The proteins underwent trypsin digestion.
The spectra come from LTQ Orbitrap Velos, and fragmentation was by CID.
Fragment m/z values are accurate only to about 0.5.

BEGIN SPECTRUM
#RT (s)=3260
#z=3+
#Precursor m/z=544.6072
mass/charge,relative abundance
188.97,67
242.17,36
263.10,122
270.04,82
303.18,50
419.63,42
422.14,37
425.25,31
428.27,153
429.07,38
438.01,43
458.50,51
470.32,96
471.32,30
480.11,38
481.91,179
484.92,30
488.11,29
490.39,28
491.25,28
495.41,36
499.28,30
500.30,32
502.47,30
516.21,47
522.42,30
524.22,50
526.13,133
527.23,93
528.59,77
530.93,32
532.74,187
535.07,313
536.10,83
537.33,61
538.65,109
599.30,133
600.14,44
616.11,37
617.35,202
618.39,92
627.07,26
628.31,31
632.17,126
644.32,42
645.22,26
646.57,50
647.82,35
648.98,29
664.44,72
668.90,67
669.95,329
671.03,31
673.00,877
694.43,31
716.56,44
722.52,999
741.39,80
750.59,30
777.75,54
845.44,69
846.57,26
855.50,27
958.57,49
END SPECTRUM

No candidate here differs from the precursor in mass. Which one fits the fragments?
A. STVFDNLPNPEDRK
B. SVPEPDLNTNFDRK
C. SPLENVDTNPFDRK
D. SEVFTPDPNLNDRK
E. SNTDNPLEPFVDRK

A, STVFDNLPNPEDRK.

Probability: 99%
Identified fragments:
| m/z | ion |
|---|---|
| 303.18 | y2 |
| 644.32 | y5 |
| 855.50 | y7 |
| 428.27 | y7^2 |
| 484.92 | y8^2 |
| 599.30 | y10^2 |
| 673.00 | y11^2 |
| 722.52 | y12^2 |
| 481.91 | y12^3 |
| 188.97 | b2 |
| 741.39 | y6-17 |
| 532.74 | y9-18^2 |
| 270.04 | b3-18 |
| 538.65 | parent-18^3 |